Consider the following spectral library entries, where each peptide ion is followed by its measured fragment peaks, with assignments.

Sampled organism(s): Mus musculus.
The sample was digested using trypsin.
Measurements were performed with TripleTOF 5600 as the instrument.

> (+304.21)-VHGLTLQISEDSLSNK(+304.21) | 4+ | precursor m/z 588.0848
- 110.071 (465) imm(H)
- 136.077 (181)
- 139.086 (162)
- 141.095 (388)
- 143.101 (392)
- 145.106 (330)
- 147.110 (288)
- 158.081 (145)
- 159.107 (145)
- 160.087 (999)
- 161.111 (196)
- 162.096 (163)
- 171.058 (157)
- 173.125 (145)
- 175.122 (242)
- 197.125 (120)
- 201.124 (172)
- 201.182 (649)
- 202.138 (292)
- 203.072 (171)
- 203.184 (381)
- 205.189 (174)
- 215.142 (180)
- 217.083 (137)
- 219.193 (379)
- 221.196 (162)
- 227.067 (129)
- 242.150 (128)
- 304.227 (154)
- 305.207 (190)
- 305.209 (449)
- 312.156 (122)
- 317.186 (122)
- 323.219 (198)
- 332.107 (190) int. SED
- 356.226 (137) b4++
- 404.280 (993) b1
- 418.294 (205)
- 440.288 (137)
- 451.319 (675) y1
- 475.319 (154)
- 541.333 (346)
- 541.336 (241) b2
- 541.347 (155)
- 548.351 (162)
- 565.360 (412) y2
- 598.357 (296)
- 598.361 (441) b3
- 634.394 (162) y3-H2O
- 650.384 (248)
- 652.392 (680) y3
- 683.451 (282) a4
- 711.438 (146) b4
- 794.473 (240)
- 794.483 (789) b5-H2O
- 812.502 (346) b5
- 907.570 (267) b6-H2O
- 925.571 (381) b6
- 942.602 (292)
- 1053.624 (416)
- 1053.637 (249) b7
- 1053.657 (363)
- 1053.661 (155)
- 1166.726 (154) b8
Posterior probability: 0.99

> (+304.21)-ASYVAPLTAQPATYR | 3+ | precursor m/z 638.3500
- 136.075 (335) imm(Y)
- 139.087 (80)
- 141.101 (130) int. AP-CO
- 143.104 (105)
- 145.100 (163)
- 158.092 (115) y1-NH3
- 159.101 (82)
- 160.087 (253)
- 169.098 (153) int. AP
- 175.120 (253) y1
- 183.149 (325)
- 201.182 (166)
- 211.149 (244)
- 219.190 (102)
- 237.124 (76) int. TY-CO
- 252.137 (89)
- 265.118 (91) int. TY
- 268.167 (76) int. VAP
- 270.143 (115) int. PAT
- 294.182 (249)
- 304.222 (95)
- 305.208 (138)
- 312.195 (146)
- 321.156 (117) y2-NH3
- 376.248 (463) b1
- 418.296 (92)
- 420.232 (77)
- 422.208 (79) y3-NH3
- 435.285 (86) a2
- 445.254 (77)
- 445.269 (363) b2-H2O
- 445.286 (140)
- 463.283 (555) b2
- 510.267 (137) y4
- 546.267 (82)
- 580.338 (115)
- 590.293 (245) y5-NH3
- 598.344 (309) a3
- 598.362 (165)
- 607.315 (654) y5
- 607.335 (609)
- 608.349 (165)
- 626.339 (960) b3
- 643.315 (135)
- 661.374 (100)
- 697.422 (164)
- 718.357 (127) y6-NH3
- 724.424 (86)
- 725.383 (175)
- 725.413 (845) b4
- 735.387 (236) y6
- 740.366 (201)
- 796.443 (999) b5
- 806.406 (246) y7
- 806.433 (172)
- 907.458 (561) y8
- 907.479 (188)
- 1020.545 (162) y9
- 1020.577 (81)
- 1062.512 (82)
- 1117.590 (393) y10
- 1117.612 (207)
- 1117.639 (102)
- 1188.633 (92) y11
Posterior probability: 0.99